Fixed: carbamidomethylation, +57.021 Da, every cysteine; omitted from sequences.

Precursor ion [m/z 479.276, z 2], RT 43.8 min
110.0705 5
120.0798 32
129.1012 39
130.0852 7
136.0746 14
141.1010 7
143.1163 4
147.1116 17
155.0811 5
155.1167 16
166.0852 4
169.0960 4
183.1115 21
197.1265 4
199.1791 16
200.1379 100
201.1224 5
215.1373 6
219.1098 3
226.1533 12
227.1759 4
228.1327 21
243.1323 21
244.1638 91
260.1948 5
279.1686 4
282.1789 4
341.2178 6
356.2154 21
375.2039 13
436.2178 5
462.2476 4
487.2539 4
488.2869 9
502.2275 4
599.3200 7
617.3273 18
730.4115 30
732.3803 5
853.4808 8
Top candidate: NLLELMPK
Chance of being right: 0.99
Other possibilities: none found
Calculated mass: 956.5365 Da
Intensity explained: 73%
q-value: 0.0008
Measured neutral mass: 956.537 Da
Peptide ends: one end was not made by the enzyme
Order not shown by the fragments: N1-L2
Annotated peaks:
200.14: a2
244.16: y2
129.10: y1-H2O
730.41: y6
356.22: int LLE
243.13: int LE
228.13: b2
617.33: y5
147.11: y1
199.18: int LL-CO
375.20: y3
226.15: y2-H2O
488.29: y4
599.32: y5-H2O
130.09: y1-NH3
341.22: b3
215.14: int LE-CO
227.18: int LL
487.25: int LELM

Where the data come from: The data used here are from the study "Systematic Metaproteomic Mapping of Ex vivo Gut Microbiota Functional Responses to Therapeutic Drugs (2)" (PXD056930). Conditions of this sample: organism: human gut metagenome; material: feces (ex vivo cultured gut microbiota). Proteolysis: trypsin. Note that the data were acquired on Orbitrap Exploris 480 with HCD fragmentation.